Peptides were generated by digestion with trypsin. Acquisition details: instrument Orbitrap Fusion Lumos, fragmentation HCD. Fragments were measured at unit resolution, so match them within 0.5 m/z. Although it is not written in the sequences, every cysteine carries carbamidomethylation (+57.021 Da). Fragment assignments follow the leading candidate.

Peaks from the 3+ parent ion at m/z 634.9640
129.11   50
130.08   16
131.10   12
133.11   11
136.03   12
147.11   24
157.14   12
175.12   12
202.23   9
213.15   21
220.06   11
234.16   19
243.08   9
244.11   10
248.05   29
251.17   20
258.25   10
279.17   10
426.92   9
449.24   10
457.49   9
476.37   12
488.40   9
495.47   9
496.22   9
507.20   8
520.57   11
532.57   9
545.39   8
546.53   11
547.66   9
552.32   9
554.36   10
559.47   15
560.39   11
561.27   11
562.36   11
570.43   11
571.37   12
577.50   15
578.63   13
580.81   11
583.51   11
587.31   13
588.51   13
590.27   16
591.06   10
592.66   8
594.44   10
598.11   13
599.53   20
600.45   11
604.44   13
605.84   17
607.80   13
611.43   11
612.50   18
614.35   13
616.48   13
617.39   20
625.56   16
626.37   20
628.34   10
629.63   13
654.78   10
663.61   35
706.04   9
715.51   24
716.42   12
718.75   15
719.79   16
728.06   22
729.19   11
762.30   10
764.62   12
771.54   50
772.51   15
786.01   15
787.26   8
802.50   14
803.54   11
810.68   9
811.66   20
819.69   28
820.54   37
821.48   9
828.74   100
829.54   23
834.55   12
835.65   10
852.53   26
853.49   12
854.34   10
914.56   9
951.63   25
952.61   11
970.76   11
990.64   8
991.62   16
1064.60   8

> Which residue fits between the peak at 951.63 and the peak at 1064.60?
A gap of 112.97 fits leucine or isoleucine (L/I), residue mass 113.08.

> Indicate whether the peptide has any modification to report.
None.

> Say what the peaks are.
[(147.11, "y1"), (234.16, "y2"), (715.51, "y6"), (852.53, "y7"), (951.63, "y8"), (476.37, "y8(2+)"), (1064.60, "y9"), (583.51, "y10(2+)"), (663.61, "y11(2+)"), (728.06, "y12(2+)"), (771.54, "y13(2+)"), (828.74, "y14(2+)"), (248.05, "b2"), (129.11, "y1-H2O"), (220.06, "a2"), (449.24, "b4 or b11(3+)"), (716.42, "y6 M+1"), (853.49, "y7 M+1"), (952.61, "y8 M+1")]

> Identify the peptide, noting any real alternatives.
SCNSECTLVHRPVESK, almost certain

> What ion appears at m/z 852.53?
Assignment for m/z 852.53: y7, i.e. the last 7 residues (HRPVESK), charge 1+.

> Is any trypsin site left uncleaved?
Missed cleavages: none.

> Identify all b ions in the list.
b2.